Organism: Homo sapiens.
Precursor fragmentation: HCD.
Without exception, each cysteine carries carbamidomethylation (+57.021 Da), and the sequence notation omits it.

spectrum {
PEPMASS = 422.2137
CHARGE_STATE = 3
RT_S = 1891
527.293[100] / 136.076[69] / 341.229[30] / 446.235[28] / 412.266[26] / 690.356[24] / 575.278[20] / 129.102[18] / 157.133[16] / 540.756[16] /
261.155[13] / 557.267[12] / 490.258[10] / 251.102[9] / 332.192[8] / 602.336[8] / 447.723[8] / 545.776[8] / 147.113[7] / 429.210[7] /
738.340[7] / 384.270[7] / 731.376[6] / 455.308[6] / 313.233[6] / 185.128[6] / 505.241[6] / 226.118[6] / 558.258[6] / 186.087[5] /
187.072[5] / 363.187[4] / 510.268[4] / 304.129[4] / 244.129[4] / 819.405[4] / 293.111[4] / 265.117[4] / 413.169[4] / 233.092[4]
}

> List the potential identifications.
RALADYENANK
Match probability: 0.99

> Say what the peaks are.
129.102 → y1-H2O
136.076 → Imm-Y
147.113 → y1
157.133 → int. AL-CO
185.128 → int. AL
186.087 → int. NA
187.072 → int. AD
244.129 → y2-NH3
261.155 → y2
265.117 → int. YE-CO
293.111 → int. YE
313.233 → a3
332.192 → y3
341.229 → b3
384.270 → a4
412.266 → b4
429.210 → y4-NH3
446.235 → y4
510.268 → b5-NH3
527.293 → b5
557.267 → y5-H2O
575.278 → y5
690.356 → b6
738.340 → y6
819.405 → b7